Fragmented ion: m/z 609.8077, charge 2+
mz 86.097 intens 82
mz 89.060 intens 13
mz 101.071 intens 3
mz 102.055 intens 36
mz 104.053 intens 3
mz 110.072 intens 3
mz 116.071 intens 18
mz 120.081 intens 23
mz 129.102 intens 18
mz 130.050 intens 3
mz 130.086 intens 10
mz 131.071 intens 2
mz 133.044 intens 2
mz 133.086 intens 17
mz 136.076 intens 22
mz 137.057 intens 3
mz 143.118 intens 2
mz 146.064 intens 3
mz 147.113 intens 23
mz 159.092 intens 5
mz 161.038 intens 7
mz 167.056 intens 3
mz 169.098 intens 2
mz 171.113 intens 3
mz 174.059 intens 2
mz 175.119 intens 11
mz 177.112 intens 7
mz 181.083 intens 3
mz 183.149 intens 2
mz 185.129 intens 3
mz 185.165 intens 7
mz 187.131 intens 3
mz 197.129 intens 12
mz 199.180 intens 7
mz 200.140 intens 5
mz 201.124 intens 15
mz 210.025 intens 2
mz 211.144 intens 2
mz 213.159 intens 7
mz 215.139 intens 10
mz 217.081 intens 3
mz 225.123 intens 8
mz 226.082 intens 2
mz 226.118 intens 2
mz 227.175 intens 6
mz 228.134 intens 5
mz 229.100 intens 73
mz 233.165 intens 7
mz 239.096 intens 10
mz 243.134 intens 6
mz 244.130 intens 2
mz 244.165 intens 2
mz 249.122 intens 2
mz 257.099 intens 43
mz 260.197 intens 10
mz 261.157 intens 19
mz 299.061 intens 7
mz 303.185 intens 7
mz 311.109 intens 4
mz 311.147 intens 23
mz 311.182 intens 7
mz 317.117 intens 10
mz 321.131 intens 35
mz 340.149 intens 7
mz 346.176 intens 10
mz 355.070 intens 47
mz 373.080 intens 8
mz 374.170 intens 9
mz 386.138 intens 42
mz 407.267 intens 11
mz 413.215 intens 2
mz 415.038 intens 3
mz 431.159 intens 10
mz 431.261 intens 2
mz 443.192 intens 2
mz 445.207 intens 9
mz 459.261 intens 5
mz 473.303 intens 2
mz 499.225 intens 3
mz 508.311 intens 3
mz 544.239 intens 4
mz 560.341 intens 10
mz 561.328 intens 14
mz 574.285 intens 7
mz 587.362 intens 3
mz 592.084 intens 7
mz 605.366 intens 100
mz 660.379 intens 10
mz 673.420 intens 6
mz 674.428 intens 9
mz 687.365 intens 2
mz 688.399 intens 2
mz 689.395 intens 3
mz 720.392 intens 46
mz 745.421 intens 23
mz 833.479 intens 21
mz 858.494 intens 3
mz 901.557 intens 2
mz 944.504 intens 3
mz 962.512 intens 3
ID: C(pyrocam)IELDPTFLK, probability 75%; else none of these, probability 25%
What each peak is:
  86.097 imm. L/I
  102.055 imm. E
  120.081 imm. F
  129.102 y1-H2O
  130.086 y1-NH3
  147.113 y1
  215.139 int IE-CO
  225.123 int IE-H2O
  229.100 a2
  243.134 int IE
  249.122 int TF
  257.099 b2
  260.197 y2
  303.185 y5(2+)
  346.176 int PTF
  386.138 b3
  407.267 y3
  459.261 int PTFL
  499.225 b4
  508.311 y4
  587.362 y5-H2O
  605.366 y5
  720.392 y6
  833.479 y7
  944.504 y8-H2O
  962.512 y8

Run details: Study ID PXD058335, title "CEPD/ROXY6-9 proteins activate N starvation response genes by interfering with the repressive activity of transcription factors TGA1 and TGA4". The sample is from Arabidopsis thaliana. Recorded for this sample: strain: Col-0; material: root; treatment: biotin 150 µM, 1 h; extract: streptavidin pull-down of biotinylated proteins. Digest: trypsin. MS instrument: Q Exactive HF. Fragment m/z values are singly charged equivalents where a charge could be assigned, and as recorded otherwise.